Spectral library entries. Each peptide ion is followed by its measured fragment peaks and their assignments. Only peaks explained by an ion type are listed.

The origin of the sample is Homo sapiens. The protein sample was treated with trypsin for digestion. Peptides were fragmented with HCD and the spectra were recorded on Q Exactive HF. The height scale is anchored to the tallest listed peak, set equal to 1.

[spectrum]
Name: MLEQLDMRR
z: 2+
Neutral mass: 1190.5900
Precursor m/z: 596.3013
Ion m/z & rel. int. & annotation \\
84.045 & 0.270 & immonium E-H2O \\
86.097 & 0.624 & immonium L/I \\
101.072 & 0.205 & immonium Q \\
102.056 & 0.210 & immonium E \\
104.054 & 0.403 & immonium M \\
175.120 & 0.983 & y1 \\
217.137 & 1.000 & a2 \\
245.133 & 0.447 & b2 \\
409.719 & 0.389 & y6++ \\
462.263 & 0.503 & y3 \\
474.240 & 0.242 & y7++ \\
530.784 & 0.237 & y8++ \\
560.262 & 0.196 & y4-NH3 \\
587.794 & 0.355 & prec-NH3++ \\
801.404 & 0.240 & y6-NH3 \\
930.448 & 0.420 & y7-NH3 \\
ID confidence: 0.99

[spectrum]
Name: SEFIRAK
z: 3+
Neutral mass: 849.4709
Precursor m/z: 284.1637
Ion m/z & rel. int. & annotation \\
60.045 & 0.926 & a1 \\
74.061 & 0.051 & y1++ \\
84.045 & 0.073 & immonium E-H2O \\
84.082 & 0.396 & immonium K-NH3 \\
86.097 & 0.133 & immonium L/I \\
102.056 & 0.098 & immonium E \\
120.081 & 0.590 & immonium F \\
129.103 & 0.141 & y1-H2O \\
130.087 & 0.069 & y1-NH3 \\
147.113 & 0.077 & y1 \\
189.087 & 0.376 & a2 \\
217.082 & 0.083 & b2 \\
244.172 & 0.108 & y4++ \\
309.193 & 0.089 & y5-NH3++ \\
317.706 & 1.000 & y5++ \\
373.222 & 0.727 & y6-H2O++ \\
382.227 & 0.104 & y6++ \\
470.308 & 0.062 & y4-NH3 \\
487.335 & 0.243 & y4 \\
ID confidence: 0.85

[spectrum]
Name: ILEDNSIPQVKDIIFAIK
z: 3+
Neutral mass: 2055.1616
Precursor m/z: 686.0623
Ion m/z & rel. int. & annotation \\
147.113 & 0.174 & y1 \\
173.129 & 0.095 & int. SI-CO \\
199.181 & 0.971 & a2 \\
201.123 & 0.085 & int. SI \\
215.138 & 0.157 & int. LE-CO \\
226.118 & 0.131 & int. PQ \\
227.175 & 0.430 & b2 \\
230.077 & 0.079 & int. DN \\
243.134 & 0.113 & int. LE \\
260.197 & 0.129 & y2 \\
299.099 & 0.120 & int. DNS-H2O \\
317.110 & 0.103 & int. DNS \\
325.187 & 0.122 & int. PQV \\
446.153 & 0.189 & int. EDNS \\
478.303 & 0.125 & y4 \\
636.391 & 0.766 & y11++ \\
793.464 & 0.081 & y14++ \\
819.497 & 0.105 & y7 \\
850.980 & 0.130 & y15++ \\
915.503 & 0.268 & y16++ \\
947.590 & 0.177 & y8 \\
972.034 & 0.087 & y17++ \\
972.541 & 0.148 & y17++ iso1 \\
1271.776 & 1.000 & y11 \\
ID confidence: 0.99

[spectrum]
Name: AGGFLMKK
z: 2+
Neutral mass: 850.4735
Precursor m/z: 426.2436
Ion m/z & rel. int. & annotation \\
84.082 & 0.379 & immonium K-NH3 \\
86.097 & 0.425 & immonium L/I \\
101.072 & 0.422 & a2 \\
120.081 & 0.657 & immonium F \\
129.066 & 0.790 & b2 \\
129.103 & 0.795 & y1-H2O \\
130.087 & 0.214 & y1-NH3 \\
147.113 & 0.443 & y1 \\
177.102 & 0.316 & int. GF-CO \\
186.088 & 0.255 & b3 \\
205.098 & 0.117 & int. GF \\
257.197 & 0.086 & y2-H2O \\
260.143 & 0.298 & int. MK \\
262.119 & 0.151 & int. GGF \\
275.209 & 0.416 & y2 \\
305.161 & 0.298 & a4 \\
318.181 & 0.210 & int. GFL \\
333.156 & 0.096 & b4 \\
333.704 & 0.261 & y5++ \\
362.215 & 0.417 & y6++ \\
373.227 & 0.092 & int. LMK \\
375.203 & 0.167 & int. GGFL \\
390.726 & 1.000 & y7++ \\
406.249 & 0.432 & y3 \\
446.239 & 0.088 & b5 \\
519.333 & 0.575 & y4 \\
666.404 & 0.141 & y5 \\
723.423 & 0.245 & y6 \\
780.444 & 0.294 & y7 \\
ID confidence: 0.99